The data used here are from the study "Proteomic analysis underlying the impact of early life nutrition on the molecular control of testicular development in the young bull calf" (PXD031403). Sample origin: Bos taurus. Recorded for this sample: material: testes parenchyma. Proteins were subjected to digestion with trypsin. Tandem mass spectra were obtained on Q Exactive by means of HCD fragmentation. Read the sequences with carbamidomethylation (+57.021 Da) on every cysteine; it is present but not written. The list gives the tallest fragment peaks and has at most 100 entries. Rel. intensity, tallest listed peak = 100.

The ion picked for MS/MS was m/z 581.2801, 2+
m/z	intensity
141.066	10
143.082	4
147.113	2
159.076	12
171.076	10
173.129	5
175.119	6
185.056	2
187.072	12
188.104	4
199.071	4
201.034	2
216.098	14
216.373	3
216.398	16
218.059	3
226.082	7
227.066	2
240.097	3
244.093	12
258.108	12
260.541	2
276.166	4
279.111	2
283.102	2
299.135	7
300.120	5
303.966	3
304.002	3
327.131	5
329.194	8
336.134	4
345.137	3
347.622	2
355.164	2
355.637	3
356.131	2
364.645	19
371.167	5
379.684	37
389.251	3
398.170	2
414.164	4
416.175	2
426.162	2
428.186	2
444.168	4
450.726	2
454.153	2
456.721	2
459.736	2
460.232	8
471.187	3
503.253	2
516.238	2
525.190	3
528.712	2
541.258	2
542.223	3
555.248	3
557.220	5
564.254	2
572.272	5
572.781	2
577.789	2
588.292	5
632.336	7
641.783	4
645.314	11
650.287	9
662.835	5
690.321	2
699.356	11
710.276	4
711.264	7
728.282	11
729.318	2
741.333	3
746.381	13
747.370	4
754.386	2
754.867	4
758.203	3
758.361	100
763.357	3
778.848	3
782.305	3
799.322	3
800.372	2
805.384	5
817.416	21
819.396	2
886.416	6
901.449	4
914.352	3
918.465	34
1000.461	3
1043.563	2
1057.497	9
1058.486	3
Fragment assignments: 175.12 [y1] | 216.10 [a2] | 226.08 [b2-H2O] | 227.07 [b2-NH3] | 244.09 [b2] | 276.17 [y2] | 327.13 [b3-H2O] | 345.14 [b3] | 389.25 [y3] | 398.17 [b4-H2O] | 416.18 [b4] | 450.73 [y8-H2O^2+] | 459.74 [y8^2+] | 572.27 [prec-H2O^2+] | 632.34 [y5] | 746.38 [y6] | 817.42 [y7] | 918.47 [y8]
Putative IDs:
* NETANNELTR (99%)
PTMs: none | Formula: C45H76N16O20 | Cleavages seen: 7 of 9 | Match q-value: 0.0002 | Protein's organism: Bos taurus | Measured neutral mass: 1160.546 Da | Order taken from the database: N1-E2, N6-E7